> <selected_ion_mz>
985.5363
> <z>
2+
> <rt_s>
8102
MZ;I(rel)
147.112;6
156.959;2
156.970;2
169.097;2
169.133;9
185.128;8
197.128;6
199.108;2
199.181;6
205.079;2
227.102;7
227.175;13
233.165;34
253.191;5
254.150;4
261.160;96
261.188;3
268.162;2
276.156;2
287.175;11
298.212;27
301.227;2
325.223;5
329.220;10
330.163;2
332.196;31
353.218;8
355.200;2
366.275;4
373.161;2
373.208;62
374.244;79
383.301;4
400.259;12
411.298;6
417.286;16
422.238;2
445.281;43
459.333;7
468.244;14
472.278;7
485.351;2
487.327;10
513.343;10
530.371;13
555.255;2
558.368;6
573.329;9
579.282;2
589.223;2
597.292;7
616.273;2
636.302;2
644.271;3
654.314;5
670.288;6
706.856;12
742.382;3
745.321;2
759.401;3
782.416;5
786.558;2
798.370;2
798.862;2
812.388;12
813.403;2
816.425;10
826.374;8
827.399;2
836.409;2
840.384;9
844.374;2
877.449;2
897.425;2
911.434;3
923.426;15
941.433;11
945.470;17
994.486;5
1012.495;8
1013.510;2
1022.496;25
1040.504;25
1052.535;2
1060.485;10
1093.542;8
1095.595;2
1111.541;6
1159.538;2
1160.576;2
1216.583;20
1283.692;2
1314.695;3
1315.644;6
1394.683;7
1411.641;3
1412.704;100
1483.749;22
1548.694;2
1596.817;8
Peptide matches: no reliable match
Measured neutral mass: 1969.058 Da

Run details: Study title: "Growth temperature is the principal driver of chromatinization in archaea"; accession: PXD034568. Conditions of this sample: organism: Methanomassiliicoccus luminyensis; strain: DSM 25720; material: cells; extract: whole cell extract; time: 10 days growth. Protein digestion was performed with trypsin. Instrument used: Q Exactive. Fragmentation used: HCD.